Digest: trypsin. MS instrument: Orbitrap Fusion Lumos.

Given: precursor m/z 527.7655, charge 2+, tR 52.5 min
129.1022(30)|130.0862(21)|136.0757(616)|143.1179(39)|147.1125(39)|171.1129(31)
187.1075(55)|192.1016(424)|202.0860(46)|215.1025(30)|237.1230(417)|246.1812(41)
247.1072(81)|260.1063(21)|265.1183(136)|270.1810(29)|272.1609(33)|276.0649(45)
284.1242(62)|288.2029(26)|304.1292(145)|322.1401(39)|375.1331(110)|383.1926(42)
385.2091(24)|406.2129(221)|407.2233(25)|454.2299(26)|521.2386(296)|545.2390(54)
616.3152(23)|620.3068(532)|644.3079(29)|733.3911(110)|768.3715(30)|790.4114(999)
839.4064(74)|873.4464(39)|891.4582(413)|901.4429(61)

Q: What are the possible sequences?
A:
#1 YTGIVDC(cam)VK (prob. 0.99)

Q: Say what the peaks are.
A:
* 147.1125 = y1+
* 246.1812 = y2+
* 406.2129 = y3+
* 521.2386 = y4+
* 620.3068 = y5+
* 733.3911 = y6+
* 790.4114 = y7+
* 891.4582 = y8+
* 265.1183 = b2+
* 322.1401 = b3+
* 129.1022 = y1-H2O+
* 130.0862 = y1-NH3+
* 873.4464 = y8-H2O+
* 247.1072 = b2-H2O+
* 304.1292 = b3-H2O+
* 237.1230 = a2+
* 143.1179 = internal GI-CO
* 171.1129 = internal GI
* 187.1075 = internal VD-CO
* 215.1025 = internal VD
* 260.1063 = internal C(cam)V
* 270.1810 = internal GIV
* 272.1609 = internal TGI
* 276.0649 = internal DC(cam)
* 375.1331 = internal VDC(cam)
* 385.2091 = internal GIVD
* 136.0757 = Y immonium